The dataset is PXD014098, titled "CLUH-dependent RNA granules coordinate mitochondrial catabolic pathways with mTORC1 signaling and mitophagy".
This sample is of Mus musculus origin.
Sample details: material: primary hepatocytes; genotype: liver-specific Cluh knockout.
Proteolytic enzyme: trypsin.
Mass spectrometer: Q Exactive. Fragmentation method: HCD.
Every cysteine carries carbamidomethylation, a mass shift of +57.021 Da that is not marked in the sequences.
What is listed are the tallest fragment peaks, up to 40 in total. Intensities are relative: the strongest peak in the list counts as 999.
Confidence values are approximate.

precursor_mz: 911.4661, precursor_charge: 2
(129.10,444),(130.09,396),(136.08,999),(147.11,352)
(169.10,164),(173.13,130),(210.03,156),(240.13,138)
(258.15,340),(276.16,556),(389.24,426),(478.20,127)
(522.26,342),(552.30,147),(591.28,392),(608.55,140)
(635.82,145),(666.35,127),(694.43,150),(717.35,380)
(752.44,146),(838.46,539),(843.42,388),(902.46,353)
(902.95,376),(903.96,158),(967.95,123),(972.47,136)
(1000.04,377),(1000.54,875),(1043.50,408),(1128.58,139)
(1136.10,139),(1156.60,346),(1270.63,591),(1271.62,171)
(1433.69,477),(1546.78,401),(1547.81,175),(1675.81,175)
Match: RLPVMMDEALNYLEK (prob. 0.99)
PTMs: none; Explained intensity: 66%; Bonds covered: 8 of 14; Protein match: Dolichyl-phosphate beta-glucosyltransferase (Alg5, Q9DB25); Residues: 79-93; Taxon: Mus musculus; Neutral mass: 1820.918 Da
Fragment ions: 136.08 = immonium Y | 1270.63 = b11 | 276.16 = y2 | 1433.69 = b12 | 129.10 = y1-H2O | 389.24 = y3 | 1043.50 = b9 | 1546.78 = b13 | 130.09 = y1-NH3 | 843.42 = b7 | 717.35 = b12^2+ | 902.95 = parent-NH3^2+ | 902.46 = parent-H2O^2+ | 147.11 = y1 | 1156.60 = b10 | 522.26 = b9^2+ | 258.15 = y2-H2O | 1675.81 = b14 | 552.30 = y4 | 635.82 = b11^2+ | 972.47 = b8 | 666.35 = y5